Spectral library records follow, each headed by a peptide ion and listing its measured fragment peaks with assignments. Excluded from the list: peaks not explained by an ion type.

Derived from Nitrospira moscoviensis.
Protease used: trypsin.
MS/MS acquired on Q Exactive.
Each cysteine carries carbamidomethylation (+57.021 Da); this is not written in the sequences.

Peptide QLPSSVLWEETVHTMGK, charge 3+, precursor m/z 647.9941
(147.112 19.4) y_1;
(159.091 60.8) imm(W);
(204.133 18.6) y_2;
(214.154 100.0) a_2;
(224.139 25.3) b_2-H2O;
(242.148 23.5) b_2;
(254.112 38.5) PSS-H2O internal;
(256.128 13.0) SSV-H2O internal;
(272.123 21.5) PSS internal;
(274.139 11.8) SSV internal;
(335.173 14.1) y_3;
(339.201 13.3) b_3;
(371.190 22.4) PSSV internal;
(436.221 23.4) y_4;
(484.275 10.7) PSSVL internal;
(555.269 15.2) y_5-H2O;
(573.279 41.2) y_5;
(594.323 11.0) b_6-H2O;
(707.400 12.0) b_7-H2O;
(884.417 11.2) y_8-H2O;
(902.435 21.7) y_8;
(1013.463 14.2) y_9-H2O;
(1031.477 29.7) y_9;
(1217.554 26.1) y_10;
(1330.632 12.3) y_11
ID confidence: confident, 99%

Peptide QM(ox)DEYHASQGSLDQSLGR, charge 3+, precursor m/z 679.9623
(158.091 16.3) y_1-NH3;
(173.127 18.7) SL-CO internal;
(175.118 50.8) y_1;
(201.121 15.8) SL internal;
(209.102 22.2) HA internal;
(215.112 17.3) y_2-NH3;
(216.095 17.0) SQ internal;
(229.117 18.3) LD internal;
(232.139 45.9) y_2;
(245.075 25.1) DE internal;
(271.653 14.1) y_5-H2O++;
(345.224 28.1) y_3;
(432.255 55.3) y_4;
(543.286 23.8) y_5-NH3;
(560.315 81.4) y_5;
(675.340 100.0) y_6;
(788.423 41.8) y_7;
(932.476 59.9) y_9;
(1147.569 38.1) y_11
ID confidence: fairly confident, 90%

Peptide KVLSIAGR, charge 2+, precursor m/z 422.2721
(72.081 67.6) imm(V);
(84.081 68.6) imm(K-NH3);
(86.097 100.0) imm(L/I);
(101.107 7.6) a_1;
(112.087 12.0) imm(R-NH3);
(158.091 7.1) y_1-NH3;
(175.118 31.7) y_1;
(286.153 4.4) y_3-NH3;
(503.290 10.1) y_5;
(616.370 22.8) y_6;
(715.439 10.5) y_7
ID confidence: confident, 98%